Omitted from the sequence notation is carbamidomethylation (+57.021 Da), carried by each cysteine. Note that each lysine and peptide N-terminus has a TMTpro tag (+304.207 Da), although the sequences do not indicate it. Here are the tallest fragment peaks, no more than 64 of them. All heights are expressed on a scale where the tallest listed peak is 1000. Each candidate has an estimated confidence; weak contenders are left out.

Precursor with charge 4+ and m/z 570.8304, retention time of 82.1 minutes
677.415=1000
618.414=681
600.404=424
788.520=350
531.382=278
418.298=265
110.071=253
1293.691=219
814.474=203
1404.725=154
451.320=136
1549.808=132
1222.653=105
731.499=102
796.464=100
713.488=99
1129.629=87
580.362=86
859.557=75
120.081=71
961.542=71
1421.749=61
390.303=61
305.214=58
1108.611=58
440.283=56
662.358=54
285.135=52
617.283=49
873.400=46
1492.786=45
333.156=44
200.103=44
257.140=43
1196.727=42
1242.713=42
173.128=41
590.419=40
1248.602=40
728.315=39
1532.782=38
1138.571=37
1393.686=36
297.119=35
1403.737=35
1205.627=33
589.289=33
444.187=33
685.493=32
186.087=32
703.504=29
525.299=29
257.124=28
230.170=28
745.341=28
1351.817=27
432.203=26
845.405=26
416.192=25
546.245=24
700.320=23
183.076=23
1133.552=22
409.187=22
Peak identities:
* 110.07 = imm(H)
* 120.08 = imm(F)
* 186.09 = AN internal
* 200.10 = AQ internal
* 257.12 = GAQ internal
* 257.14 = FH-CO internal
* 285.14 = FH internal
* 305.21 = whole tag
* 333.16 = ANF internal
* 390.30 = a1
* 409.19 = NFF internal
* 418.30 = b1
* 432.20 = FFH internal
* 451.32 = y1
* 531.38 = b2
* 546.25 = NFFH internal
* 580.36 = y2
* 590.42 = a3
* 600.40 = b3-H2O
* 618.41 = b3
* 677.42 = y3
* 703.50 = a4
* 713.49 = b4-H2O
* 731.50 = b4
* 788.52 = b5
* 796.46 = y4-H2O
* 814.47 = y4
* 859.56 = b6
* 961.54 = y5
* 1108.61 = y6
* 1205.63 = y7-NH3
* 1222.65 = y7
* 1293.69 = y8
* 1403.74 = y9-H2O
* 1404.73 = y9-NH3
* 1421.75 = y9
* 1492.79 = y10
* 1532.78 = y11-NH3
* 1549.81 = y11
Call: LLSLGAQANFFHPEK [very strong, 99%]
Mass error: +0.1 ppm
Matched intensity: 86%
Backbone bonds with an ion: 14 of 14
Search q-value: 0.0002
Residues the ladder does not order: none

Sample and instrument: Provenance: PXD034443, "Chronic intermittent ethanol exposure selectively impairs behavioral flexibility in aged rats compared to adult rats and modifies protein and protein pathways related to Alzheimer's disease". Sample source (organism): Rattus norvegicus. Experimental condition: material: hippocampus; time: young adult (8 weeks old at start); tmt mix: ethanol gavage and water gavage rats; fraction: 21. Protein cleavage by trypsin. For these measurements the instrument was Q Exactive HF.